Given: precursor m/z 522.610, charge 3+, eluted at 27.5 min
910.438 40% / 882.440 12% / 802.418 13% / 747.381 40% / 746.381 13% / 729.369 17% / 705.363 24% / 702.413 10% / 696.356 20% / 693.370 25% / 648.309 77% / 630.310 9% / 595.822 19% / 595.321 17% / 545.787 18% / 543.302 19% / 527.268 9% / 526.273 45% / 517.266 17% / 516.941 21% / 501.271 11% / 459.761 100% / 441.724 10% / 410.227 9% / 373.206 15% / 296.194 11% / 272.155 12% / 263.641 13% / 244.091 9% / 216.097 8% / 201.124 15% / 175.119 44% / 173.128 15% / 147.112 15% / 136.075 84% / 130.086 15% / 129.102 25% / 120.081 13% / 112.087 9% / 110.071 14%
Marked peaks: 175.119 (y1 +R) | 543.302 (y4 +PRD) | 272.155 (y4^2) | 410.227 (y6^2 +YI) | 459.761 (y7^2 +V) | 545.787 (y9^2 +GD) | 595.321 (y10^2 +V) | 648.309 (b6) | 747.381 (b7 +V) | 910.438 (b8 +Y) | 696.356 (b12^2) | 526.273 (y4-NH3) | 263.641 (y4-NH3^2) | 802.418 (y6-NH3) | 693.370 (y12-NH3^2) | 729.369 (b7-H2O) | 516.941 (prec-NH3^3) | 112.087 (R-NH3 immonium) | 136.075 (Y immonium) | 595.822 (y10^2+i)
Proposed peptide: YGRVGDVYIPRDR 99%
Chemical formula: C69H108N22O20
Calculated mass: 1564.8110 Da
Matched intensity: 70%
Backbone bonds with an ion: 7 of 12
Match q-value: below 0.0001
Order taken from the database: Y1-R3, G5-D6, P10-D12

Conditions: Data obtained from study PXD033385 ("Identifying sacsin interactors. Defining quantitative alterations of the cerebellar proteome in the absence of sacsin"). Organisms in this study: Homo sapiens and Mus musculus. Experimental condition: strain: C57BL/6; material: cerebellum; genotype: wild type; extract: whole tissue lysate (8 M urea); method: Orbitrap Exploris 480. enzyme=trypsin. Fragmentation was carried out by HCD.